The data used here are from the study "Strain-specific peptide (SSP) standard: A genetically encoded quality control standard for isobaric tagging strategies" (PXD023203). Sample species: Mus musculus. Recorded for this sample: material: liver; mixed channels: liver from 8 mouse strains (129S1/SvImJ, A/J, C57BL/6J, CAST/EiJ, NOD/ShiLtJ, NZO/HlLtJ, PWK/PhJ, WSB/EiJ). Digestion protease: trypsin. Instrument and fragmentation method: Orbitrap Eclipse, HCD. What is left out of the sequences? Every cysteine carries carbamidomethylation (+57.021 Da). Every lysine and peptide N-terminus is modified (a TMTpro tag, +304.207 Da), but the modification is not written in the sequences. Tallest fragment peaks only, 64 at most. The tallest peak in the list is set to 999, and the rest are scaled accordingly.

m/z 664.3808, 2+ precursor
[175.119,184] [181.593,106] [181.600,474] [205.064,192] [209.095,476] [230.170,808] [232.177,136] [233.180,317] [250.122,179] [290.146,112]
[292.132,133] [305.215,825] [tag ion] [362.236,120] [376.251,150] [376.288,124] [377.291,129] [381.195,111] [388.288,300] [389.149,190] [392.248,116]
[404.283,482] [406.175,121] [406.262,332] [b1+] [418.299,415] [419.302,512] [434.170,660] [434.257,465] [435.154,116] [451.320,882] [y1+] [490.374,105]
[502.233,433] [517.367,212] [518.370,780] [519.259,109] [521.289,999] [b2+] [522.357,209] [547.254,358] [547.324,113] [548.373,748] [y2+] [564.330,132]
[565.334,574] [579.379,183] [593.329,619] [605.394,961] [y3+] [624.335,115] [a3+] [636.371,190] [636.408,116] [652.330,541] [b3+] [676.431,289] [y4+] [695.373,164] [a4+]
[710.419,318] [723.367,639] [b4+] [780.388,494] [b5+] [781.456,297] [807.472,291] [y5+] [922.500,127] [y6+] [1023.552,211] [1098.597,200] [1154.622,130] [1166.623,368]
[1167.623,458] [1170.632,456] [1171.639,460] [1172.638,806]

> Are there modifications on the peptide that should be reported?
No modification to report.

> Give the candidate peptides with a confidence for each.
{"TDMAGPK": 0.99}

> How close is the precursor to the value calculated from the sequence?
Since the calculated m/z is 664.3804, the error works out to +0.6 ppm.

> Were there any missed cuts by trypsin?
The peptide contains none.